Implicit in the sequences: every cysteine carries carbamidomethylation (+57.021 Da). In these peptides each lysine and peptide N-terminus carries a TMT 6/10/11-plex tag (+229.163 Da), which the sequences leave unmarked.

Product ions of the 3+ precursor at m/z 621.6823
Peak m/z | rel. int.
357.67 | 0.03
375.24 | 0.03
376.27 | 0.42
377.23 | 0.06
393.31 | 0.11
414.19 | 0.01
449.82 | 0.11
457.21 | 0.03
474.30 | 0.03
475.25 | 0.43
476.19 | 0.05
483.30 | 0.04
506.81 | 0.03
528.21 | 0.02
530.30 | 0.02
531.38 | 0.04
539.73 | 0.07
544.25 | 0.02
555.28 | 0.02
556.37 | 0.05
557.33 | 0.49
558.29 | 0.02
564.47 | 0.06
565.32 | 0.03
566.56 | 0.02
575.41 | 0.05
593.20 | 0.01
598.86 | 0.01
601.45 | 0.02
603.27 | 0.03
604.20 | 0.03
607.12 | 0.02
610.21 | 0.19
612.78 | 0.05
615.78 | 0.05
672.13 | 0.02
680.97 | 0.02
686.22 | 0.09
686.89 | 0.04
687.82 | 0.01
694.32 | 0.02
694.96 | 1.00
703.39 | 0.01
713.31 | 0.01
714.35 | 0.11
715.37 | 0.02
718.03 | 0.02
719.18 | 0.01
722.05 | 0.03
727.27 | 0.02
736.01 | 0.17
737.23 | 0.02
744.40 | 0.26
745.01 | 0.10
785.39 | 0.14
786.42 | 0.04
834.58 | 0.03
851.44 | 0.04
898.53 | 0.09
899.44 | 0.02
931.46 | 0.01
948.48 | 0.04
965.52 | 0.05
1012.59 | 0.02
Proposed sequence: DAGAGIALNDNFVK, near certain, 99%
Modified residues: only the fixed ones
Chemical formula: C77[13C]8H137N19[15N]2O25
Calculated mass: 1862.0304 Da
Share of listed intensity explained: 61%
Annotated peaks: 694.96 b12^2, 475.25 y2, 376.27 y1, 744.40 b13^2, 785.39 b7, 714.35 b6, 449.82 b8^2, 393.31 b7^2, 898.53 b8, 539.73 y7^2, 377.23 y1 13C, 965.52 y6, 476.19 y2 13C, 575.41 y8^2, 786.42 b7 13C, 948.48 y6-NH3, 851.44 y5, 506.81 b9^2, 899.44 b8 13C, 1012.59 b9, 544.25 b4

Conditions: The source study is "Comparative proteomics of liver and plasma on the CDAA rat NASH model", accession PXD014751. Sample from Rattus norvegicus. Conditions of this sample: strain: Han Wistar (RjHan:WI); time: 12 weeks on diet; diet: CDAA and CSAA animals mixed in one TMT plex. Protease for the digest: trypsin. Setup: Orbitrap Fusion Lumos, CID. The fragment scans are low resolution (about ±0.5 m/z).